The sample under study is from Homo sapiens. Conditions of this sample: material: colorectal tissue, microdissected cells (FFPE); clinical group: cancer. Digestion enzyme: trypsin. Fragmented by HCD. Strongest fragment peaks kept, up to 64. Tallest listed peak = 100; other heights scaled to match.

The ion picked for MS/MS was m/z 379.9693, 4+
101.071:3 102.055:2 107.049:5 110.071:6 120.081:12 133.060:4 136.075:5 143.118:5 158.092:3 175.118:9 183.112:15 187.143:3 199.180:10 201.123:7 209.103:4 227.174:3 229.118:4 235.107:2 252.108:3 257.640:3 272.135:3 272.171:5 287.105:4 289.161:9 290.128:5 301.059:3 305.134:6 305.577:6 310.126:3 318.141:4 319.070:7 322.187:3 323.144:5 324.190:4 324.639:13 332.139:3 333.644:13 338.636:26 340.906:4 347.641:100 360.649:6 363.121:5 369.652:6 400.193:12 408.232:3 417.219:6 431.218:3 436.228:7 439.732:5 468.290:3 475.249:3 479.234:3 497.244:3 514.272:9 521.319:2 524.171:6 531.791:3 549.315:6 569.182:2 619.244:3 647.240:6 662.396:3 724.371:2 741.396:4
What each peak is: {"400.193": "y3-NH3", "289.161": "y2", "175.118": "y1", "514.272": "y4", "436.228": "LAHN internal", "201.123": "a2", "110.071": "imm(H)", "417.219": "y3", "323.144": "AHN internal", "439.732": "y7++", "324.190": "b3-H2O", "741.396": "y6", "229.118": "b2", "272.135": "y2-NH3", "475.249": "y8++", "531.791": "y9++", "257.640": "y4++", "497.244": "y4-NH3", "158.092": "y1-NH3", "322.187": "LAH internal", "431.218": "y7-NH3++", "101.071": "imm(Q)", "724.371": "y6-NH3", "102.055": "a1"}
Proposed sequence: EVLLLAHNLPQNR
Reliability: 99%
Formula: C67H113N21O19 | Calculated monoisotopic mass: 1515.8522 Da | Precursor error: -2.7 ppm | Protein match: Cell adhesion molecule CEACAM6 (CEACAM6, P40199) | Precursor neutral mass: 1515.848 Da